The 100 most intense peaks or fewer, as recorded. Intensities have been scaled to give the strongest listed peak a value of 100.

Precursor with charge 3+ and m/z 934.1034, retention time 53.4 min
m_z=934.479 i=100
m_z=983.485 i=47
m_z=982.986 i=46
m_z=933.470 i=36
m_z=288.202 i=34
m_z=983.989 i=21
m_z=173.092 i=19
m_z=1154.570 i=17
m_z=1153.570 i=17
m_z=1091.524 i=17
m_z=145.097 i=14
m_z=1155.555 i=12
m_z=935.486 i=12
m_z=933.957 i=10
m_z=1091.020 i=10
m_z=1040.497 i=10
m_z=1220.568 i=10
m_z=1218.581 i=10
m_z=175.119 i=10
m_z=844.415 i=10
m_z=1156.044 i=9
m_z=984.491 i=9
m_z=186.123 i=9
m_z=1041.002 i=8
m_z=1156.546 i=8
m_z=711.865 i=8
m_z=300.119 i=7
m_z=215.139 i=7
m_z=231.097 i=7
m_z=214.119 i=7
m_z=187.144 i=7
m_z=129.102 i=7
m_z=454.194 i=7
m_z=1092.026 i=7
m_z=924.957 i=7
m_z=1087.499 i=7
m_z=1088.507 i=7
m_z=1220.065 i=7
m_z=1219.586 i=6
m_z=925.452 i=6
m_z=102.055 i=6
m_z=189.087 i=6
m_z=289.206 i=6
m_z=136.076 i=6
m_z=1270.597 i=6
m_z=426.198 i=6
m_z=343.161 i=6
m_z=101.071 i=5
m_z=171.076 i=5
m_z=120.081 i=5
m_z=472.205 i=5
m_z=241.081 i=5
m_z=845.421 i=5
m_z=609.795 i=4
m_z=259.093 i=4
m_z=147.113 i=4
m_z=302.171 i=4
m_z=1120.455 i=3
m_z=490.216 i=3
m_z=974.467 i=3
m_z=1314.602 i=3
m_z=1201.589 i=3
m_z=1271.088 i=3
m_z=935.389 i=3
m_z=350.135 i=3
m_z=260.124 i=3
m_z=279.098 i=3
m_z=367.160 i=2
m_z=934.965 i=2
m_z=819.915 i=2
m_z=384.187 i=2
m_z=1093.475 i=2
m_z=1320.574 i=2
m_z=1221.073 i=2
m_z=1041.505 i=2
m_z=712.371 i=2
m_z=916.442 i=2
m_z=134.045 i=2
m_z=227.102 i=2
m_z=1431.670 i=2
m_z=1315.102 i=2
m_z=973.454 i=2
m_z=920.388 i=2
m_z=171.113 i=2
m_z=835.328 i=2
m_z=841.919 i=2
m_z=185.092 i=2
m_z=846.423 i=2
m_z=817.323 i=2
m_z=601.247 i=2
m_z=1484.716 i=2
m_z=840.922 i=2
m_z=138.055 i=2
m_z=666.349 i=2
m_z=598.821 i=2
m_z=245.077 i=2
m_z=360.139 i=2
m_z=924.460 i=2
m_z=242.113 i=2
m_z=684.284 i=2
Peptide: TASTEETDPETSQPEPNRPSELDLR via the M+1 peak
Confidence: 0.90
Chemical formula: C114H183N33O49; Share of listed intensity explained: 48%; Source protein: Gem-associated protein 5 (GEMIN5, Q8TEQ6); Observed mass: 2799.288 Da (M+1 peak); Residues whose order the peaks leave open: T1-A2, P9-Q13, P14-E15, P16-D23
Peak labels:
  101.071 immonium Q
  102.055 immonium E
  145.097 a2
  171.076 internal ST-H2O
  173.092 b2
  175.119 y1
  185.092 internal PS
  189.087 internal ST
  227.102 internal PE
  231.097 internal TE
  241.081 internal EE-H2O
  242.113 b3-H2O
  259.093 internal EE
  260.124 b3
  288.202 y2
  289.206 y2 iso1
  343.161 b4-H2O
  360.139 internal TEE
  472.205 b5-H2O
  490.216 b5
  598.821 y10^2
  601.247 b6-H2O
  711.865 y12^2
  712.371 y12^2 iso1
  817.323 b8-H2O
  835.328 b8
  974.467 y17-NH3^2
  982.986 y17^2
  983.485 y17^2 iso1
  983.989 y17^2 iso2
  984.491 y17^2 iso3
  1040.497 y18^2
  1041.002 y18^2 iso1
  1041.505 y18^2 iso2
  1091.020 y19^2
  1091.524 y19^2 iso1
  1092.026 y19^2 iso2
  1155.555 y20^2
  1220.065 y21^2
  1220.568 y21^2 iso1
  1221.073 y21^2 iso2
  1270.597 y22^2
  1271.088 y22^2 iso1

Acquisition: Organism(s): Homo sapiens. Fragmentation technique: HCD.